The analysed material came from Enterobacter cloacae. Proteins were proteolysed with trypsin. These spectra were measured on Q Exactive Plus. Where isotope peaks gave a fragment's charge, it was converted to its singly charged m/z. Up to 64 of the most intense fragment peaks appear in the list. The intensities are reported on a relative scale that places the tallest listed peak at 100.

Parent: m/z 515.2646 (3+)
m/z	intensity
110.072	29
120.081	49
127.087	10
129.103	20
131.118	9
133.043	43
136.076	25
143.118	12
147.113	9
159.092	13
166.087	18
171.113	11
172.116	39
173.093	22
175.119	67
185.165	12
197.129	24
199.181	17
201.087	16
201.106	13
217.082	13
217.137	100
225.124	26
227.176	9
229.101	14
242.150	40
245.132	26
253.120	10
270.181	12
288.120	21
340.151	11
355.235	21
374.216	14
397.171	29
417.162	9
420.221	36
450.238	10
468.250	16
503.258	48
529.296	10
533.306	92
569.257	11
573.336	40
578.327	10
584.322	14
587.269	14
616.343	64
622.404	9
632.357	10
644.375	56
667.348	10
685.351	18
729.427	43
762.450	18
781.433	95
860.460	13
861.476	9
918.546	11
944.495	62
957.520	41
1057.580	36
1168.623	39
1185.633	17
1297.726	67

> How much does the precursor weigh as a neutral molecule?
M = (m/z − 1.00728) × 3 = 1542.772 Da.

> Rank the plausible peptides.
AETDAVPMLLEQAR
ID confidence: very strong

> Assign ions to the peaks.
a2 = 173.093, y1 = 175.119, b2 = 201.087, internal TDA = 288.120, y3 = 374.216, b4 = 417.162, y4 = 503.258, b6-H2O = 569.257, b6 = 587.269, y5 = 616.343, y6 = 729.427, y7 = 860.460, y8 = 957.520

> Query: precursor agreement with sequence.
+0.5 ppm, based on a calculated m/z of 515.2643.